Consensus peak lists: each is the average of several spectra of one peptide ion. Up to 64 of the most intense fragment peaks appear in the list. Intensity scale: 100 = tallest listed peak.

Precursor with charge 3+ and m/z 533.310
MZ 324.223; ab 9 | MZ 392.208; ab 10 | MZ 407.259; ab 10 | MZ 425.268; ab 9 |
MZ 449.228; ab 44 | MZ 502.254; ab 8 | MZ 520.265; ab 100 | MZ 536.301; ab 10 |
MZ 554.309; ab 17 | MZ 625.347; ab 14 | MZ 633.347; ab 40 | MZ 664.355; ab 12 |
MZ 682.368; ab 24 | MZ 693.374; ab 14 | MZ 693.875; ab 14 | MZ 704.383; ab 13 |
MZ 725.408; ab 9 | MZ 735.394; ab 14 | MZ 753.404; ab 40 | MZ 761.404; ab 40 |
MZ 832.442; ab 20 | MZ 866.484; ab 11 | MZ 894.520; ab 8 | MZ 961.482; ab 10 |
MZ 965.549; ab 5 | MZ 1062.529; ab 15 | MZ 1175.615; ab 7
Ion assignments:
324.223: PLL internal
392.208: y4
425.268: PLLT internal
449.228: y5
502.254: y6-H2O
520.265: y6
554.309: PLLTE internal
625.347: PLLTEA internal
633.347: y7
693.374: y15++
693.875: y15++ 13C
704.383: y8
761.404: y9
832.442: y10
894.520: b9
961.482: y11
965.549: b10
1062.529: y12
1175.615: y13
Interpretation: LVPLLTEAGAIAGSASK (confident)
Chemical formula: C71H124N18O23; Theoretical neutral mass: 1596.9087 Da; Share of listed intensity explained: 75%; Cleavages seen: 11 of 16; Order taken from the database: L1-V2, P3-L4, S14-K17

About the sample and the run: Sample organism: Zea mays. Fragmentation technique: CID.